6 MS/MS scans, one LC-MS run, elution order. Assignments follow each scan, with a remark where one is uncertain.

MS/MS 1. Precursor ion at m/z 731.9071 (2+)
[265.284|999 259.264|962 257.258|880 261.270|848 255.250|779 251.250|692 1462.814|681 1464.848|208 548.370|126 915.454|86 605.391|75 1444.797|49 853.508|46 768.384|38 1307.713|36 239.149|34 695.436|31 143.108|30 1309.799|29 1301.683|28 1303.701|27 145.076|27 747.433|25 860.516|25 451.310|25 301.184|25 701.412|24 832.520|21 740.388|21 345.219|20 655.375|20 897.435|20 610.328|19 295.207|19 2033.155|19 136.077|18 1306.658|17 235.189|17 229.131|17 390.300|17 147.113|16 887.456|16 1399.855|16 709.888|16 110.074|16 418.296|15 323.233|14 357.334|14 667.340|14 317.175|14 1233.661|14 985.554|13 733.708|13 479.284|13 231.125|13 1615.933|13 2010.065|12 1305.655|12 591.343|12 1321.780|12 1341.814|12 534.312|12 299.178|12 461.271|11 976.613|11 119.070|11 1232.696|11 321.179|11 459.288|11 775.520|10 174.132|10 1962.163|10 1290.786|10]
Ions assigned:
y2 +PK[TMTpro] 548.370
y3 +F 695.436
y5 +GT 853.508
b2 +[TMTpro]-SS 479.284
b4 +MG 667.340
b5 +T 768.384
b6 +F 915.454
b2-18 461.271
b6-18 897.435
a5 740.388
a6 887.456
p 1462.814
Top candidate: [TMTpro]-SSMGTFPK[TMTpro]
Estimated confidence: 70%
Alternative assignments: none in contention

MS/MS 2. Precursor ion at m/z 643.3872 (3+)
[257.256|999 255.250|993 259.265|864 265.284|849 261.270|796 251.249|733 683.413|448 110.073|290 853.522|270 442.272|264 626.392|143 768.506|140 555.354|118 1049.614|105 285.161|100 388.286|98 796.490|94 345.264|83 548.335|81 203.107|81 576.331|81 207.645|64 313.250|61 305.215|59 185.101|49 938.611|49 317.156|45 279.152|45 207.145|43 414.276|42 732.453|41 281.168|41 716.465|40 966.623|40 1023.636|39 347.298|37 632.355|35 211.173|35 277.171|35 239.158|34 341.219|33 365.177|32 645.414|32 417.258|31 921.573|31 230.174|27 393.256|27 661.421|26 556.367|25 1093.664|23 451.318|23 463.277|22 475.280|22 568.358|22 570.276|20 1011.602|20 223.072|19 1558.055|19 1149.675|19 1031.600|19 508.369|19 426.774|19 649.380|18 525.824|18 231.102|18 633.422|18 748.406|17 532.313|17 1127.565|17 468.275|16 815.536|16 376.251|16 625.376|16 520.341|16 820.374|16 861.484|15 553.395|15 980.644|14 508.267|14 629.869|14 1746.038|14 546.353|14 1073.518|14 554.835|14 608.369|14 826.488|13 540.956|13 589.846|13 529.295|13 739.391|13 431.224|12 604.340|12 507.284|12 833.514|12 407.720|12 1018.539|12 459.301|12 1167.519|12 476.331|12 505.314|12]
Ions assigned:
y1 +K[TMTpro] 451.318
y2 +D[Dehydrated] 548.335
y3 +I 661.421
y4 +A 732.453
b1 +[TMTpro]-H 442.272
b2 +L 555.354
b3 +A 626.392
b4 +G 683.413
b5 +L 796.490
b6 +G 853.522
b9-18^2 589.846
a1 414.276
a5 768.506
internal GLGL 341.219
H immonium 110.073
whole tag 305.215
Top candidate: [TMTpro]-HLAGLGLTEAID[Dehydrated]K[TMTpro]
Estimated confidence: 85%
Alternative assignments: none in contention
Cleavages seen: 10 of 12

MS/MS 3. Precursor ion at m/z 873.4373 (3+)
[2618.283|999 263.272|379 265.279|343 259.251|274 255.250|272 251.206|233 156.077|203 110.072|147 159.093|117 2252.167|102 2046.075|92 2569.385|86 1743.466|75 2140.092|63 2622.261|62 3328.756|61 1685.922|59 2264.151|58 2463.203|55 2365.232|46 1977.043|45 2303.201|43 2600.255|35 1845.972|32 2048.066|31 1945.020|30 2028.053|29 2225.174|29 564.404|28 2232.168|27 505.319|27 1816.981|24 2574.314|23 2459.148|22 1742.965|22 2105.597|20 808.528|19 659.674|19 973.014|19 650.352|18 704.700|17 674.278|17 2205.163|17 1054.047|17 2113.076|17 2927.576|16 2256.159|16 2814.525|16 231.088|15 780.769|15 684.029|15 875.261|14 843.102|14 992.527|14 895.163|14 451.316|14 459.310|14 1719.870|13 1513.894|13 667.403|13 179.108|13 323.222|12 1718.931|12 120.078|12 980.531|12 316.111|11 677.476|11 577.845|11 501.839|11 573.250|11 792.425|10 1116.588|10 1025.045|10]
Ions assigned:
y1 +H 156.077
y2 +C[Carbamidomethyl] 316.111
y5 +TWA 674.278
b10 1513.894
b12 +GD 1685.922
b13 +C[Carbamidomethyl] 1845.972
b14 +V 1945.020
b14^2 973.014
b15 +T 2046.075
b16 +W 2232.168
b16^2 1116.588
b17 +A 2303.201
b18 +C[Carbamidomethyl] 2463.203
b15-18 2028.053
H immonium 110.072
W immonium 159.093
Top candidate: [TMTpro]-SLVLQRPQTWGDC[Carbamidomethyl]VTWAC[Carbamidomethyl]H
Estimated confidence: 50%
Alternative assignments: none in contention

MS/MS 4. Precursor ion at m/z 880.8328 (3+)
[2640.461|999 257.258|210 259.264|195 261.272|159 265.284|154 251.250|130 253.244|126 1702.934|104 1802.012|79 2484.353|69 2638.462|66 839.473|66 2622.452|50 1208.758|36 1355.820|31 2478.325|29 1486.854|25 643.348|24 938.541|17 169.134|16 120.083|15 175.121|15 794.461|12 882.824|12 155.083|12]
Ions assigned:
y1 +R 175.121
y7 643.348
y9 +PV 839.473
y10 +V 938.541
b6 1208.758
b7 +F 1355.820
b8 +M 1486.854
b9^2 +T 794.461
b10 +D 1702.934
b11 +V 1802.012
p 2640.461
F immonium 120.083
Top candidate: [TMTpro]-K[TMTpro]GVLSDFMTDVPVGPGVASR
Estimated confidence: 90%
Alternative assignments: none in contention
Cleavages seen: 8 of 19

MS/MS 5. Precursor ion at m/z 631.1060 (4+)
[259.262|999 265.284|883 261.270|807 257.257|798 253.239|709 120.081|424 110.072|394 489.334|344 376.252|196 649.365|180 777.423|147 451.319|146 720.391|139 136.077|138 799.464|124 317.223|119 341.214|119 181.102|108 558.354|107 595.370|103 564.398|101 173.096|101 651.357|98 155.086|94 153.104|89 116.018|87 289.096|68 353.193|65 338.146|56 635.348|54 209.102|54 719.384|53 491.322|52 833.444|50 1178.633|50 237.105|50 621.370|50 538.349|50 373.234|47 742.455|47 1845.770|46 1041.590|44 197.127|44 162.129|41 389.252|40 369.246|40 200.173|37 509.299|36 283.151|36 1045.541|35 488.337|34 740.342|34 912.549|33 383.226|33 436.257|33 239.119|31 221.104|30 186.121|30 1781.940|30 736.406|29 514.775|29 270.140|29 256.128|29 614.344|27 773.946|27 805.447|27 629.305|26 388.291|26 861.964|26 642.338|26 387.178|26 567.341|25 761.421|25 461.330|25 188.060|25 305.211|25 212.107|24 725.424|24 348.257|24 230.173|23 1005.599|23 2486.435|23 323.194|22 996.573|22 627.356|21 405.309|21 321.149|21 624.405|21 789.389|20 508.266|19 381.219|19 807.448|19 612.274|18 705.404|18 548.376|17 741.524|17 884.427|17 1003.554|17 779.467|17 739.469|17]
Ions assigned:
y1 +K[TMTpro] 451.319
y2 +S 538.349
y3 +G 595.370
y4 +F 742.455
y5 +G 799.464
y6 +I 912.549
y7 +E 1041.590
y8 +H 1178.633
y12^2 773.946
b1 +[TMTpro]-A 376.252
b2 +I 489.334
b3 +C[Carbamidomethyl] 649.365
b4 +A 720.391
b5 +G 777.423
b13^2 805.447
b14^2 +I 861.964
y4-17 725.424
a1 348.257
a3 621.370
internal GPT 256.128
internal C[Carbamidomethyl]AG 289.096
internal AHE 338.146
internal ALLA 369.246
internal PTAL 383.226
H immonium 110.072
F immonium 120.081
whole tag 305.211
Top candidate: [TMTpro]-AIC[Carbamidomethyl]AGPTALLAHEIGFGSK[TMTpro]
Estimated confidence: 99%
Alternative assignments: none in contention
Cleavages seen: 14 of 18

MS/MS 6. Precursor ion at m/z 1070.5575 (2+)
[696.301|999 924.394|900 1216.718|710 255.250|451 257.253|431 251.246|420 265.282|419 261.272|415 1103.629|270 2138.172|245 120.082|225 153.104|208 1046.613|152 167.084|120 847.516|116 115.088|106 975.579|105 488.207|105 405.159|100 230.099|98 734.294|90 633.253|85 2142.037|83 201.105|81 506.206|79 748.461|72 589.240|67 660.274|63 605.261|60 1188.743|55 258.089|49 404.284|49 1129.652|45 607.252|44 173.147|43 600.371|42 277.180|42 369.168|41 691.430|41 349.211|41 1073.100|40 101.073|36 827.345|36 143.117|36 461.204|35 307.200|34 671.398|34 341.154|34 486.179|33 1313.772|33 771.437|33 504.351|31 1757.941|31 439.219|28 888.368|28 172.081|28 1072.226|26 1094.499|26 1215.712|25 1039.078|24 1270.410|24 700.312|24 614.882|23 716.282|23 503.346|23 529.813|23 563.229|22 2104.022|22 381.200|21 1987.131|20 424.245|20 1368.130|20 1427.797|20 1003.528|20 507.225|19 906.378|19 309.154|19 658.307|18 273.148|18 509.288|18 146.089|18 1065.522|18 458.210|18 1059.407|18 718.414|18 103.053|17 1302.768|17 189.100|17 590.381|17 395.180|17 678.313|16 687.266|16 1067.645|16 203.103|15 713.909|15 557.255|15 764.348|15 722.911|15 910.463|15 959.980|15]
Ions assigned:
y4 439.219
y6 +PC[Carbamidomethyl] 696.301
y7 +M 827.345
y8 +P 924.394
y10 +GI 1094.499
b1 +[TMTpro]-V 404.284
b2 +V 503.346
b3 +S 590.381
b4 +T 691.430
b5 +G 748.461
b6 +V 847.516
b7 +Q 975.579
b8 +A 1046.613
b9 +G 1103.629
b10 +I 1216.718
b11 +P 1313.772
y8-18 906.378
b12-17 1427.797
internal TT 203.103
internal PC[Carbamidomethyl] 258.089
internal PC[Carbamidomethyl]F 405.159
internal PC[Carbamidomethyl]FT 506.206
internal PC[Carbamidomethyl]FTT 607.252
internal PMPC[Carbamidomethyl]F 633.253
internal PMPC[Carbamidomethyl]FT 734.294
F immonium 120.082
Top candidate: [TMTpro]-VVSTGVQAGIPMPC[Carbamidomethyl]FTTA
Estimated confidence: 99%
Alternative assignments: none in contention
Cleavages seen: 13 of 17

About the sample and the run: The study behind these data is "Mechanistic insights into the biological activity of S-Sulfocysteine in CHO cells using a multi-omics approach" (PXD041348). Organism(s): Cricetulus griseus. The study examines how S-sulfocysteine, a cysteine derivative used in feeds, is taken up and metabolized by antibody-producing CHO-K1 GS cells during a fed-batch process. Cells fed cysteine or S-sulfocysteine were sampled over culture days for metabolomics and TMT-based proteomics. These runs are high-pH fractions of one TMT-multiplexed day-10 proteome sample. Recorded for this sample: run type: fraction series; strain: CHO-K1 GS; material: cells; extract: tryptic peptides, high pH reversed-phase fraction; fraction: fraction 4. Cleaved with trypsin. Measured on timsTOF Pro.